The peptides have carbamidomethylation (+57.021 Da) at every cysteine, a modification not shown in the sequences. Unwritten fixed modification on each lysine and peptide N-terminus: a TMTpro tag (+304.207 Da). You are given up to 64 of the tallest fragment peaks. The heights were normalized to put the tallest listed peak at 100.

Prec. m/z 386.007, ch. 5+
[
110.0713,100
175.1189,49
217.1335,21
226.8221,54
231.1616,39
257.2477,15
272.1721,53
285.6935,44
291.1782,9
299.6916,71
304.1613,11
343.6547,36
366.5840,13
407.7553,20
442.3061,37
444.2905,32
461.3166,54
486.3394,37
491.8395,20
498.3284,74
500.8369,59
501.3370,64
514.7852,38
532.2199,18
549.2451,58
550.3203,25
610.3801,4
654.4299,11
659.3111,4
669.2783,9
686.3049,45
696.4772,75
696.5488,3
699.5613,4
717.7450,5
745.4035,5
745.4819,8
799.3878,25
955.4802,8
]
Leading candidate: RHPFEGVLHNMER
P(correct): 0.99
Could also be: nothing close
Modified residues: only the fixed ones; Monoisotopic mass: 1925.0015 Da; Bond coverage: 9 of 12; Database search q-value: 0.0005; Observed mass: 1924.999 Da; Order not shown by the fragments: P3-E5, N10-M11
Assigned peaks: Imm-H (110.0713); y1 (175.1189); b1 2+ (231.1616); b2-NH3 2+ (291.1782); b2 2+ (299.6916); y2 (304.1613); y5 2+ (343.6547); b1 (461.3166); b6 2+ (514.7852); y4-NH3 (532.2199); y4 (549.2451); y5-NH3 (669.2783); y5 (686.3049); y6 (799.3878); y8 (955.4802)

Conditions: Enzyme used for proteolysis: trypsin. For these measurements the instrument was Orbitrap Fusion Lumos.